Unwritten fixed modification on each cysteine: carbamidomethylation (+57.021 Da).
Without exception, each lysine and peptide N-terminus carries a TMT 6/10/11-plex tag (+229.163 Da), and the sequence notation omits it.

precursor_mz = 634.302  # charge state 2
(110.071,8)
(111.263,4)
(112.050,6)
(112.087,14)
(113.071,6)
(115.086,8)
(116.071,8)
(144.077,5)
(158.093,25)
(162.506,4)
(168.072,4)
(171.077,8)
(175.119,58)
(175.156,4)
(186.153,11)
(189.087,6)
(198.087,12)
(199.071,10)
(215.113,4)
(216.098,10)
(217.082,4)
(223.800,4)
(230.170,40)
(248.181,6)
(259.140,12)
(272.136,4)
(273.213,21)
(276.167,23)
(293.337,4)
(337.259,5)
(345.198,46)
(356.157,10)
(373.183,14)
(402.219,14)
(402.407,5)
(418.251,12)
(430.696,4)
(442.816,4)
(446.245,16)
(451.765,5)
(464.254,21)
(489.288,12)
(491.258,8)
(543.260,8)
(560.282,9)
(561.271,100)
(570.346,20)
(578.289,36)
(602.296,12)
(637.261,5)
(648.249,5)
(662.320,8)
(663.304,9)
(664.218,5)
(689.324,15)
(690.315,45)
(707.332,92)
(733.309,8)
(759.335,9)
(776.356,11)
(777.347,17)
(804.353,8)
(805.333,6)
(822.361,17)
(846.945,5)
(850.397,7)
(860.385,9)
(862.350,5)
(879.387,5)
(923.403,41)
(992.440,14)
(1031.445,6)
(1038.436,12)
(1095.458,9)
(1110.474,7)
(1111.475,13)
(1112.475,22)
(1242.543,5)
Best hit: DTN[Deamidated]ESTNTR
ID confidence: very strong, 99%
Also possible: -
Modified residues: deamidation on N3
Chemical formula: C46[13C]4H83N14[15N]O23
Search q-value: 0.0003
Organism: Homo sapiens
Precursor neutral mass: 1266.589 Da
Order taken from the database: T6-N7
Fragment annotation: 112.087 is immonium R-NH3, 158.093 is y1-NH3, 171.077 is internal ST-H2O, 175.119 is y1, 189.087 is internal ST, 198.087 is internal TN-H2O, 199.071 is internal TN[Deamidated]-H2O, 216.098 is internal TN, 217.082 is internal TN[Deamidated], 230.170 is whole tag, 259.140 is y2-NH3, 276.167 is y2, 345.198 is b1, 373.183 is y3-NH3, 418.251 is a2, 446.245 is b2, 491.258 is y4, 543.260 is b3-H2O, 560.282 is y5-H2O, 561.271 is b3, 578.289 is y5, 662.320 is a4, 689.324 is y6-H2O, 690.315 is b4, 707.332 is y6, 759.335 is b5-H2O, 777.347 is b5, 804.353 is y7-H2O, 805.333 is y7-NH3, 822.361 is y7, 860.385 is b6-H2O, 923.403 is y8, 992.440 is b7

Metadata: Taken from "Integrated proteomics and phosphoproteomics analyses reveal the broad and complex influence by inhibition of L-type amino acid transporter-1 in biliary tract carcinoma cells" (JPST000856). The material is from Homo sapiens. The protease here was trypsin. Instrument used: Q Exactive.